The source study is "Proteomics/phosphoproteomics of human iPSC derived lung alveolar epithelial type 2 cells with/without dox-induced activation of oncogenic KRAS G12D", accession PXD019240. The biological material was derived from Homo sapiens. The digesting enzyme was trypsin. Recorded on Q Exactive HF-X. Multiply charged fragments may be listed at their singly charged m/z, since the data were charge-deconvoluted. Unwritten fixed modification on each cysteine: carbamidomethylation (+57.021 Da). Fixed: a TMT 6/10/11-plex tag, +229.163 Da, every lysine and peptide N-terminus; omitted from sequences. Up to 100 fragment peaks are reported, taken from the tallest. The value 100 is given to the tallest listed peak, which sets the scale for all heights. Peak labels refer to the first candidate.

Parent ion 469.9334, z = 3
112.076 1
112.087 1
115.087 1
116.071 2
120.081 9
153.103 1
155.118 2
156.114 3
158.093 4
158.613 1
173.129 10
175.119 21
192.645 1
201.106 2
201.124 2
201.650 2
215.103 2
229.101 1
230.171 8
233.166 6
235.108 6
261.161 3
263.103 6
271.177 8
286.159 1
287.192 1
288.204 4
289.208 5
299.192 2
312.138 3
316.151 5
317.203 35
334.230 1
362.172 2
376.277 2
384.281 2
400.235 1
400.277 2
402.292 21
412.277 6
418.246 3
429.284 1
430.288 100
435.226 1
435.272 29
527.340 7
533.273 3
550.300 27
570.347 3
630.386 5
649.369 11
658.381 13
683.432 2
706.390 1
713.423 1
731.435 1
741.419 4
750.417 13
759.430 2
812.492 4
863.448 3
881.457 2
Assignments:
- 112.087: R-NH3 immonium
- 120.081: F immonium
- 158.093: y1-NH3
- 173.129: internal TV-CO
- 175.119: y1
- 201.106: internal PM-CO
- 201.124: internal TV
- 215.103: internal VD
- 229.101: internal PM
- 230.171: cleaved tag
- 233.166: internal FI-CO
- 235.108: internal DF-CO
- 261.161: internal FI
- 263.103: internal DF
- 271.177: y2-NH3
- 288.204: y2
- 289.208: a1
- 316.151: internal TVD
- 317.203: b1
- 362.172: internal VDF
- 402.292: a2
- 412.277: b2-H2O
- 418.246: y3-NH3
- 430.288: b2
- 435.272: y3
- 527.340: b3
- 533.273: y4-NH3
- 550.300: y4
- 630.386: a4
- 649.369: y5
- 658.381: b4
- 731.435: a5
- 741.419: b5-H2O
- 750.417: y6
- 759.430: b5
- 863.448: y7-H2O
- 881.457: y7
Leading candidate: SIPMTVDFIR
Confidence: 99%
Intensity explained: 90%
Bond coverage: 9 of 9
Source protein: Hypoxanthine-guanine phosphoribosyltransferase (HPRT1, P00492)
Position in protein: 92-101
Precursor neutral mass: 1406.778 Da
Order not fixed by the main ion series: none